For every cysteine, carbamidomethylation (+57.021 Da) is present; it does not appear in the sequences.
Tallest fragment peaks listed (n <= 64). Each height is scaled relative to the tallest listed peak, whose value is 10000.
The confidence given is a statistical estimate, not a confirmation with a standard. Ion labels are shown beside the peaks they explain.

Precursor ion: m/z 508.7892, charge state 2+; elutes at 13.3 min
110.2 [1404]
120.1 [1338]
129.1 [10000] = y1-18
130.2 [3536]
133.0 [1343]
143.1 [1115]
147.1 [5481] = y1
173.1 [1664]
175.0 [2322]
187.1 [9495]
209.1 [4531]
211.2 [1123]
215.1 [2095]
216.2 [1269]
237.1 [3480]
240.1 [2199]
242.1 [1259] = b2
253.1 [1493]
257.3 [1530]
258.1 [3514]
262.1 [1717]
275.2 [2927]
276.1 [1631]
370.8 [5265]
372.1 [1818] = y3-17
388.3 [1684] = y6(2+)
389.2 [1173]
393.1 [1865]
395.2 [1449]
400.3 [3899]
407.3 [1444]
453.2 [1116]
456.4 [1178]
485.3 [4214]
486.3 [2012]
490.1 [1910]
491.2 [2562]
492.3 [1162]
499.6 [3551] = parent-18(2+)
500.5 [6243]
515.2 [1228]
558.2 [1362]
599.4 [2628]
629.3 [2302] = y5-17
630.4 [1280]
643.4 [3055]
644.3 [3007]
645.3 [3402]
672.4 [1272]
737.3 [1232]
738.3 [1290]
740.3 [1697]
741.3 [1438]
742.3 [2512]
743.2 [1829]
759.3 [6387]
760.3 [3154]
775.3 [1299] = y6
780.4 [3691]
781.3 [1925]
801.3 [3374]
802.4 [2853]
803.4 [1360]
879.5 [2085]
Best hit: KLEEQLEK - 0.65 / HVFNMLKK - 0.15
Neutral mass: 1015.564 Da

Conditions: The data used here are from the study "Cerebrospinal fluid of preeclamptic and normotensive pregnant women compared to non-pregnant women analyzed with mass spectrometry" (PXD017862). The sample was sourced from Homo sapiens. Experimental condition: material: cerebrospinal fluid. Protein cleavage by trypsin. Note that the data were acquired on Orbitrap Fusion Lumos with HCD fragmentation. Fragment m/z values are accurate only to about 0.5.